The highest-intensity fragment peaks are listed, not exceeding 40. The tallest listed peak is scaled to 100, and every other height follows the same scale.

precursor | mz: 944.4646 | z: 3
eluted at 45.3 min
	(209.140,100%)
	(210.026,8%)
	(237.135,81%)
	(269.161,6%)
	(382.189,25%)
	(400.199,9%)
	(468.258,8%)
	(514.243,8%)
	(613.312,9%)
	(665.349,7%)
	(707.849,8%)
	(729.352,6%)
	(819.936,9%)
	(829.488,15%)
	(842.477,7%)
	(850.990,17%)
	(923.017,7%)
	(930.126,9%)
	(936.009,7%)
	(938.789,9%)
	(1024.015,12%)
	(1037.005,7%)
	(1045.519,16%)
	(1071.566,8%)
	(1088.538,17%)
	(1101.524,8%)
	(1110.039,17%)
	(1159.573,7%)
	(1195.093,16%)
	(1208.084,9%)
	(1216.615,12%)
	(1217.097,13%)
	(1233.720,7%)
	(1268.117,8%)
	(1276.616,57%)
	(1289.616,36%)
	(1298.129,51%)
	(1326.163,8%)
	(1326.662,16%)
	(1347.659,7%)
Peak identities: 1045.519 y18^2, 1110.039 y19^2, 1159.573 y20^2, 1298.129 y22^2, 1347.659 y23^2, 237.135 b2, 400.199 b3, 514.243 b4, 613.312 b5, 1037.005 y18-NH3^2, 1101.524 y19-NH3^2, 1208.084 y21-NH3^2, 1289.616 y22-NH3^2, 382.189 b3-H2O, 209.140 a2, 938.789 precursor-NH3^3, 269.161 int PK[Carbamyl]
Best hit: HVYNVEGSMNAWVESGFPVERPK[Carbamyl]R (confidence 0.35)

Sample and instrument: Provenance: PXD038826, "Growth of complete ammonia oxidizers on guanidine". Taxon: Candidatus Nitrospira inopinata. Cells lysed in urea/thiourea, reduced with DTT, alkylated with iodoacetamide, trypsin digested, desalted on C18 ZipTips; nanoLC-MS on Q Exactive HF, Orbitrap MS 350-1550 m/z at 120,000 resolution. Peptides were produced with trypsin as the protease. Instrument = Q Exactive HF; fragmentation = HCD.